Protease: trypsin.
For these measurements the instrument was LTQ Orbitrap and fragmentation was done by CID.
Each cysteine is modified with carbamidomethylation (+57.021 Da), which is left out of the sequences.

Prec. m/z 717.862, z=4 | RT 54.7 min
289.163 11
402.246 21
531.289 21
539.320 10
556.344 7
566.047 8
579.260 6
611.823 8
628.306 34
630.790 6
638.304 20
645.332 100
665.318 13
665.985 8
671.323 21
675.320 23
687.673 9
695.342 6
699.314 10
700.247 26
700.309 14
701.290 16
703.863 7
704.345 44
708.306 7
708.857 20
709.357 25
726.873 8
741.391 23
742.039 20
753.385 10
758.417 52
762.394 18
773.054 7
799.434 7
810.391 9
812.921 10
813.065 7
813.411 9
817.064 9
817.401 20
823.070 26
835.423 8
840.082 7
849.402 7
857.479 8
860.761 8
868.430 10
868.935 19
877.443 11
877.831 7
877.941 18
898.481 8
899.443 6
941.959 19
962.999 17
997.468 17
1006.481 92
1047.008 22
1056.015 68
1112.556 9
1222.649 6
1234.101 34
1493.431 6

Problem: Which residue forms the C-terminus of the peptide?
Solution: Arginine (R)

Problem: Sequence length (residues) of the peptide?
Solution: Residues: 25.

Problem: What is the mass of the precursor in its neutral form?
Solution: 2867.419 Da, found by subtracting 1.00728 from the m/z and multiplying the difference by 4.

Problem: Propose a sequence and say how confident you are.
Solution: IGMISEIVHLEETATEEEVLNELNR (prob. 0.99)

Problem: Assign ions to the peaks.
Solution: 289.163 -> y2 +NR, 402.246 -> y3 +L, 531.289 -> y4 +E, 645.332 -> y5 +N, 758.417 -> y6 +L, 857.479 -> y7 +V, 708.857 -> y12²⁺, 1222.649 -> b11, 611.823 -> b11²⁺, 726.873 -> b13²⁺ +ET, 762.394 -> b14²⁺ +A, 812.921 -> b15²⁺ +T, 877.443 -> b16²⁺ +E, 941.959 -> b17²⁺ +E, 1006.481 -> b18²⁺ +E, 1056.015 -> b19²⁺ +V, 1112.556 -> b20²⁺ +L, 1234.101 -> b22²⁺ +NE, 628.306 -> y5-NH3, 741.391 -> y6-NH3, 753.385 -> b14-H2O²⁺, 868.430 -> b16-H2O²⁺, 997.468 -> b18-H2O²⁺, 1047.008 -> b19-H2O²⁺, 709.357 -> y12²⁺ iso1, 868.935 -> b16-H2O²⁺ iso1, 877.941 -> b16²⁺ iso1